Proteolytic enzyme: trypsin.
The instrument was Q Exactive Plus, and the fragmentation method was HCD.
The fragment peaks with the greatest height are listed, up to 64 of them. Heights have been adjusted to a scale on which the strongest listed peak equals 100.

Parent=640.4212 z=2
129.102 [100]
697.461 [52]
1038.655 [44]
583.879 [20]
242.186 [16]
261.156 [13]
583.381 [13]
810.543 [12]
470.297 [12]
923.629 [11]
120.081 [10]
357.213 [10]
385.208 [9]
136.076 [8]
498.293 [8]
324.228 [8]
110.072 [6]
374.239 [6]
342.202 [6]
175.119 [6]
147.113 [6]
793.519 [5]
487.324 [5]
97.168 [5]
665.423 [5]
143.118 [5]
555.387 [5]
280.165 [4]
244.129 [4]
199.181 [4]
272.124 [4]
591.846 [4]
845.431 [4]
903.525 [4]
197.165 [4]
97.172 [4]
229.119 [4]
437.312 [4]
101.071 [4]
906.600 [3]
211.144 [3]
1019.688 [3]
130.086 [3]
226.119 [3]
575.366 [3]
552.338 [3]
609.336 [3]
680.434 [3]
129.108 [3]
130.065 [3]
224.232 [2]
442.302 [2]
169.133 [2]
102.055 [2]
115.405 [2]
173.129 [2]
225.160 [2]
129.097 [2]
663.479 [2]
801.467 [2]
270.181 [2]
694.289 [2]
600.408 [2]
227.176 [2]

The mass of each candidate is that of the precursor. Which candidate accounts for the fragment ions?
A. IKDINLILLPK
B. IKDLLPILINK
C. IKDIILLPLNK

Chosen: B (IKDLLPILINK). A count of matched b and y ions gives 8 for A, 18 for B and 14 for C.

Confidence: almost certain, 99%
What each peak is: y1-H2O at 129.10, y1-NH3 at 130.09, y1 at 147.11, LL-CO internal at 199.18, LP internal at 211.14, b2-NH3 at 225.16, LL internal at 227.18, DL internal at 229.12, b2 at 242.19, y2-NH3 at 244.13, y2 at 261.16, LLP internal at 324.23, DLL internal at 342.20, b3 at 357.21, y3 at 374.24, LLPI internal at 437.31, a4 at 442.30, b4 at 470.30, y4 at 487.32, a5 at 555.39, y10-NH3++ at 575.37, b5 at 583.38, y10++ at 583.88, y5 at 600.41, b6 at 680.43, y6 at 697.46, b7 at 793.52, y7 at 810.54, b8 at 906.60, y8 at 923.63, b9 at 1019.69, y9 at 1038.66